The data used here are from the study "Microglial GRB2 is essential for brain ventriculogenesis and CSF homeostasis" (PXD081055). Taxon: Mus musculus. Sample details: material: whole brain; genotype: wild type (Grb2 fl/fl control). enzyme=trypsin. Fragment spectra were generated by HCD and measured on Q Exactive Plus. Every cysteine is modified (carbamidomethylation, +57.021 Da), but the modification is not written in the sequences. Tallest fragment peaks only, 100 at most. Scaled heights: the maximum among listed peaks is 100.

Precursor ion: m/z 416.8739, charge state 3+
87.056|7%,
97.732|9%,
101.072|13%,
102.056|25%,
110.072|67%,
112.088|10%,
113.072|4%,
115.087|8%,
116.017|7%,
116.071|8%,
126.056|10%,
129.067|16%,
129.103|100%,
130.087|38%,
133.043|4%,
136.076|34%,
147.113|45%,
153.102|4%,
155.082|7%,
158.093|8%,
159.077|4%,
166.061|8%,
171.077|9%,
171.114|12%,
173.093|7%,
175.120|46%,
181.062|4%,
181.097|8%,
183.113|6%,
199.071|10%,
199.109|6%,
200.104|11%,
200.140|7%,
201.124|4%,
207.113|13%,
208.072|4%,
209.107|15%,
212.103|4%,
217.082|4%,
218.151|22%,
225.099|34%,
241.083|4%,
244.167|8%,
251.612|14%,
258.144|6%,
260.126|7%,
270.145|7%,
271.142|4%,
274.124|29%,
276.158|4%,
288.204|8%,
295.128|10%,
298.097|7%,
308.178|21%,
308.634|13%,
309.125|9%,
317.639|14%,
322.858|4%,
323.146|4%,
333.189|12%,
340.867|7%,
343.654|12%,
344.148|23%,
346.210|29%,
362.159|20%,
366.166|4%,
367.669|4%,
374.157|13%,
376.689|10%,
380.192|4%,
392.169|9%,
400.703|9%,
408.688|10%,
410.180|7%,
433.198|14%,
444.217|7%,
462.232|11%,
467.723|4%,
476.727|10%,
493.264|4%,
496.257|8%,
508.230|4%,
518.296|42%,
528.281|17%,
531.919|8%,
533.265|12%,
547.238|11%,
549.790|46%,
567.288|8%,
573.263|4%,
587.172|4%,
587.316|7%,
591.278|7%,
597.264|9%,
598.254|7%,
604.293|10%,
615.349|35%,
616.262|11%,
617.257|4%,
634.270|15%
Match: SHHANSPTAGAAK
Certainty: 0.99
Modifications: none | Precursor error: -0.7 ppm | Share of listed intensity explained: 49% | Bonds covered: 9 of 12 | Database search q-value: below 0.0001 | Protein match: Microtubule-associated protein RP/EB family member 2 (Mapre2, Q8R001) | Location: 194-206 | Residues the ladder does not order: S1-H2, T8-A9, G10-A11
Explained peaks: 87.056 N immonium, 110.072 H immonium, 129.103 y1-18, 130.087 y1-17, 147.113 y1, 200.104 internal AGA, 200.140 y2-18, 201.124 y2-17, 218.151 y2, 225.099 b2, 270.145 internal PTA, 271.142 internal AGAA, 274.124 b5^2, 308.178 y7^2, 308.634 b6-18^2, 309.125 b6-17^2, 317.639 b6^2, 323.146 internal HAN, 344.148 b3-18, 346.210 y4, 362.159 b3, 366.166 b7^2, 410.180 internal HANS, 433.198 b4, 518.296 y6, 547.238 b5, 615.349 y7, 616.262 b6-18, 634.270 b6